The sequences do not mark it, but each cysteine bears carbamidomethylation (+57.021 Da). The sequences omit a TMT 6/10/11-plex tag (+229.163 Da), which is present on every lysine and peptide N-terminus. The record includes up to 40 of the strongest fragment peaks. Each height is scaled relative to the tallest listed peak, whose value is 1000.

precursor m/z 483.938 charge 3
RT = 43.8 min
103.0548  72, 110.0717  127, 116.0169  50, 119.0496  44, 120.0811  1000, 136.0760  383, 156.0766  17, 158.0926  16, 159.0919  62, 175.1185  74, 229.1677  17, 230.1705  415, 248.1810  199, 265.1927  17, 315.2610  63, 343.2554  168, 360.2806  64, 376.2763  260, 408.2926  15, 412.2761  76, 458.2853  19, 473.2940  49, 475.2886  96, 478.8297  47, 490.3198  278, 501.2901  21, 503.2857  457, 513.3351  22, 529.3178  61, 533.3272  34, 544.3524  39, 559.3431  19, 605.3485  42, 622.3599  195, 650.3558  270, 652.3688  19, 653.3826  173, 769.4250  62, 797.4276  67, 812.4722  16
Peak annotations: 376.28 y1, 490.32 y2, 653.38 y3, 343.26 b1, 503.29 b2, 650.36 b3, 797.43 b4, 473.29 y2-NH3, 315.26 a1, 475.29 a2, 622.36 a3, 769.43 a4, 120.08 imm. F, 136.08 imm. Y, 230.17 whole tag
Peptide candidates:
  LCFFYNK, probability 0.99
Cleavages seen: 6 of 6
Organism: Homo sapiens

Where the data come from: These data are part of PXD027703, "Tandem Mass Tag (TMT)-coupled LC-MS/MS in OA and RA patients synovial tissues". The sample is from Homo sapiens. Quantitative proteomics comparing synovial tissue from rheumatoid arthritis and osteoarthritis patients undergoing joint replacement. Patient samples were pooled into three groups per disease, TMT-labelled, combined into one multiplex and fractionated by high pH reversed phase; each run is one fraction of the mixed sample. Recorded for this sample: run type: fraction series; material: synovial tissue; mixed groups: rheumatoid arthritis pools and osteoarthritis pools; extract: high pH reversed-phase peptide fraction. The digestion used trypsin. The instrument was Q Exactive, and the fragmentation method was HCD.